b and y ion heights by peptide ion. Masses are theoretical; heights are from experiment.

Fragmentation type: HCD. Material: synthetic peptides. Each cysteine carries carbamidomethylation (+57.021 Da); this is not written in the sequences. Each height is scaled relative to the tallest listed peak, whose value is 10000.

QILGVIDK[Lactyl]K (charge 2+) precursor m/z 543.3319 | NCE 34
    347.229 (10000) "y2"
    731.430 (9448) "y6"
    844.514 (9165) "y7"
    575.340 (6055) "y4"
    462.256 (4724) "y3"
    242.150 (2673) "b2"
    674.408 (1736) "y5"
    147.113 (1383) "y1"
    355.234 (477) "b3"
    957.598 (415) "y8"
    422.761 (266) "y7^2"
    288.174 (207) "y4^2"
    939.551 (192) "b8"
    412.255 (115) "b4"
    511.324 (104) "b5"

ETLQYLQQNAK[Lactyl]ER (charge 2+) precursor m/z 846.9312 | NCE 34
    1221.622 (10000) "y9"
    1058.559 (9321) "y8"
    945.475 (8564) "y7"
    473.241 (7944) "y7^2"
    817.416 (4626) "y6"
    689.358 (3547) "y5"
    175.119 (2732) "y1"
    1349.681 (2340) "y10"
    231.098 (1543) "b2"
    575.315 (1519) "y4"
    304.162 (1335) "y2"
    504.278 (1285) "y3"
    472.240 (1104) "b4"
    635.304 (723) "b5"
    1462.765 (433) "y11"
    344.182 (378) "b3"
    782.410 (369) "y12^2"
    529.783 (367) "y8^2"

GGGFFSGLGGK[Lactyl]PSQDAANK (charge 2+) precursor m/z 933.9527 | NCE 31
    830.400 (10000) "y8"
    1144.559 (4968) "y11"
    1401.697 (2134) "y14"
    319.140 (2053) "b4"
    261.156 (1896) "y2"
    403.230 (1769) "y4"
    332.193 (1748) "y3"
    1314.665 (1444) "y13"
    1087.538 (1437) "y10"
    518.257 (1093) "y5"
    1257.643 (1088) "y12"
    466.208 (878) "b5"
    610.262 (851) "b7"
    147.113 (795) "y1"
    1037.505 (723) "b11"
    723.346 (689) "b8"
    646.315 (659) "y6"
    733.348 (646) "y7"
    553.241 (634) "b6"
    1030.516 (586) "y9"
    701.352 (521) "y14^2"
    1548.765 (424) "y15"
    780.367 (372) "b9"
    172.072 (355) "b3"
    905.442 (315) "y18^2"
    544.273 (178) "y10^2"
    572.783 (152) "y11^2"
    837.389 (146) "b10"
    115.050 (124) "b2"
    768.360 (65) "b16^2"
    1464.675 (58) "b15"
    1535.713 (53) "b16"
    515.762 (46) "y9^2"
    1349.648 (27) "b14"
    1221.590 (24) "b13"

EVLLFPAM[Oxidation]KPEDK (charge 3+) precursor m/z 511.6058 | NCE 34
    147.113 (10000) "y1"
    466.231 (8618) "y8^2"
    931.455 (3396) "y8"
    229.118 (2644) "b2"
    539.766 (2289) "y9^2"
    488.235 (1991) "y4"
    834.403 (1692) "y7"
    763.365 (1113) "y6"
    262.140 (967) "y2"
    616.330 (680) "y5"

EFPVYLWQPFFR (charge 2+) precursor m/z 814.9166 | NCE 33
    880.446 (10000) "y6"
    1156.594 (9731) "y8"
    993.531 (6333) "y7"
    566.309 (5435) "y4"
    1352.715 (2683) "y10"
    694.367 (2615) "y5"
    175.119 (2024) "y1"
    277.118 (1929) "b2"
    1255.662 (1711) "y9"
    374.171 (950) "b3"
    322.187 (437) "y2"
    636.303 (396) "b5"